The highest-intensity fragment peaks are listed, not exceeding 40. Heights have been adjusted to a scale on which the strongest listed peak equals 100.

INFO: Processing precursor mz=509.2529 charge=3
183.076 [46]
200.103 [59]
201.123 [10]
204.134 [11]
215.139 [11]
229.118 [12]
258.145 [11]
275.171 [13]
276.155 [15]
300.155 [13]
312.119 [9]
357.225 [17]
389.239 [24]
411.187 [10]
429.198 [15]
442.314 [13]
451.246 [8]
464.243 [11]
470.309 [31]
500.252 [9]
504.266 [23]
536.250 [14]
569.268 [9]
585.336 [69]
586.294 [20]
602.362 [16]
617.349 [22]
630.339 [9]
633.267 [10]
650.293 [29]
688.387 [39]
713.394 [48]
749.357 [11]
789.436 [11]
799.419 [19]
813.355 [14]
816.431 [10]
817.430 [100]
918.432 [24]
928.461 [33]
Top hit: RISLDQYNNM[Oxidation]AGK, probability 99%
Modified residues: oxidation on M10
Chemical formula: C63H104N20O22S
Cleavages seen: 8 of 12
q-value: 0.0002
Organism: Chlorobaculum tepidum
Order not shown by the fragments: R1-S3, N9-M10, G12-K13
Marked peaks:
- y2, 204.134
- y3-NH3, 258.145
- y3, 275.171
- b3, 357.225
- a4, 442.314
- b4, 470.309
- y5, 536.250
- b5, 585.336
- y6-CH4SO, 586.294
- y6-NH3, 633.267
- y6, 650.293
- b6, 713.394
- y7-CH4SO, 749.357
- y7, 813.355
Likely interfering peptide: AQEALDLEK [z=2] - b2 200.103, y2 276.155, y3 389.239, y4 504.266, y5 617.349, y6 688.387, y7 817.430

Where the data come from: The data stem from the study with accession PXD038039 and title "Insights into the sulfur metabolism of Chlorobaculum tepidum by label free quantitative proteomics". The sample originates from Chlorobaculum tepidum TLS. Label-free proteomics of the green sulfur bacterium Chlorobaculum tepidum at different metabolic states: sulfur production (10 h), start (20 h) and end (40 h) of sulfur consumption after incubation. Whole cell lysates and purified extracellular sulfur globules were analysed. The proteins underwent trypsin digestion. Which fragmentation method? HCD.